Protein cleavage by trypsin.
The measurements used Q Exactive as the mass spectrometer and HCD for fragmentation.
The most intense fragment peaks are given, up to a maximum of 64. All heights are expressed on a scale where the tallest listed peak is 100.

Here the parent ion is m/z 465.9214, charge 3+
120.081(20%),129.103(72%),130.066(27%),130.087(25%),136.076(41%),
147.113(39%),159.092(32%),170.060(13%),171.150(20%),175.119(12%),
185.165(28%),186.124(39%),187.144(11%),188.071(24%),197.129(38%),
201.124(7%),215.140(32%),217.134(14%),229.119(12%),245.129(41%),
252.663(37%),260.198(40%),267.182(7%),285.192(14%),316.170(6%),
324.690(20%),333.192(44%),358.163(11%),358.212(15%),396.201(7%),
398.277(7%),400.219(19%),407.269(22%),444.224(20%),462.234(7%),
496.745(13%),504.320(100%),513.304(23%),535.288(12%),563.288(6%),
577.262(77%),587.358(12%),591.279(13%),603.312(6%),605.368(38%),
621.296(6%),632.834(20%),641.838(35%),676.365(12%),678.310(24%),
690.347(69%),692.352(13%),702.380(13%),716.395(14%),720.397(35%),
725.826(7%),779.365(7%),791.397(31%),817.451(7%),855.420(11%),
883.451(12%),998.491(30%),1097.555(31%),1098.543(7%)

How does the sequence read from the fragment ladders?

The precursor's neutral mass is 1394.742 Da, given m/z 465.9214 and charge 3+.

y series | from C-terminus | start H2O + H+ (19.018):
y1 147.113: +128.095 = K
y2 260.198: +113.085 = L/I
y3 407.269: +147.071 = F
y4 504.320: +97.051 = P
y5 605.368: +101.048 = T
y6 720.397: +115.029 = D
y7 883.451: +163.054 = Y
y8 998.491: +115.040 = D
y9 1097.555: +99.064 = V
From the final y ion to the full peptide (MH+): 298.19 = a gap, not read here

b ladder (N-terminus first), start = proton (1.007):
b 398.277: +397.270 = a gap, not read here
b 513.304: +115.027 = D
b 676.365: +163.061 = Y
b 791.397: +115.032 = D

These steps get as far as <298.19>VDYDTPFLK, leaving the gaps open. Read L as L or I.

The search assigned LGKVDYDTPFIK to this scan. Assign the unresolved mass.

298.19 Da is LGK, whose residues add up to 298.200.
Total: 1394.745 Da calculated, 1394.742 Da from the precursor.

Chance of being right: 99%
Assigned peaks: {"y1": 147.113, "y2": 260.198, "y3": 407.269, "y4": 504.320, "y4^2+": 252.663, "y5": 605.368, "y6": 720.397, "y7": 883.451, "y8": 998.491, "y9": 1097.555, "y11^2+": 641.838, "b4": 398.277, "b5": 513.304, "b6": 676.365, "b7": 791.397, "b7^2+": 396.201, "y1-H2O": 129.103, "y1-NH3": 130.087, "y5-H2O": 587.358, "y6-H2O": 702.380, "y11-H2O^2+": 632.834, "GK internal": 186.124, "PF-CO internal": 217.134, "PF internal": 245.129, "GKV internal": 285.192, "PFI internal": 358.212, "GKVD internal": 400.219, "imm. F": 120.081, "imm. Y": 136.076}